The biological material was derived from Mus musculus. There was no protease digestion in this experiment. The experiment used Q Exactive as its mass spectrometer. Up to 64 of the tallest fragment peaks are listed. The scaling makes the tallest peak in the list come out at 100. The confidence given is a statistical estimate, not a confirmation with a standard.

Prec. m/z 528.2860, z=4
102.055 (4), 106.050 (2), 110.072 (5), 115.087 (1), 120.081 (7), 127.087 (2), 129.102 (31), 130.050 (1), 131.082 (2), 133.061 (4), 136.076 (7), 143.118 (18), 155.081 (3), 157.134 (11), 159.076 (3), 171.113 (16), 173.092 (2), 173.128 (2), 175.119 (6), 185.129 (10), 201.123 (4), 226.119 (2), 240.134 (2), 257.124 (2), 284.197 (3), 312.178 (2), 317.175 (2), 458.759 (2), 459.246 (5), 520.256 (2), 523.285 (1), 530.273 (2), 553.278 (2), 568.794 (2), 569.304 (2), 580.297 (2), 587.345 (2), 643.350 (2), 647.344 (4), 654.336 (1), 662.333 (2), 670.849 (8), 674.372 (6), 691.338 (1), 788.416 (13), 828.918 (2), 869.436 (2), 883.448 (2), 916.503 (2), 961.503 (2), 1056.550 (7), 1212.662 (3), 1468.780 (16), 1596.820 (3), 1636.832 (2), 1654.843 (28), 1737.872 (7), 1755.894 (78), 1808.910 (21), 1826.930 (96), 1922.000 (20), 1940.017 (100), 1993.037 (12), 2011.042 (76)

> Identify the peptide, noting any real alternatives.
VALATGEKGFGYKNSKFHR, probability 99%

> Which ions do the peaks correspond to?
E immonium (102.055), H immonium (110.072), F immonium (120.081), int. TG-CO (131.082), Y immonium (136.076), a(2) (143.118), int. AT-H2O (155.081), int. AL-CO (157.134), int. TG (159.076), b(2) (171.113), int. AT (173.092), y(1) (175.119), int. AL (185.129), b(3) (284.197), y(2) (312.178), y(7)^2+ (458.759), y(3) (459.246), y(4) (587.345), y(17)^3+ (647.344), y(11)-NH3^2+ (662.333), y(11)^2+ (670.849), y(5) (674.372), y(6) (788.416), y(7) (916.503), y(17)-H2O^2+ (961.503), y(12) (1468.780), y(14)-H2O (1636.832), y(14) (1654.843), y(15)-H2O (1737.872), y(15) (1755.894), y(16)-H2O (1808.910), y(16) (1826.930), y(17)-H2O (1922.000), y(17) (1940.017), y(18)-H2O (1993.037), y(18) (2011.042)

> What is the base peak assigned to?
Identity of m/z 1940.017: y(17) - the last 17 residues (LATGEKGFGYKNSKFHR), charge 1+.

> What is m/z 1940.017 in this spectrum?
Ion y(17) is the peak at m/z 1940.017: the last 17 residues (LATGEKGFGYKNSKFHR), charge 1+.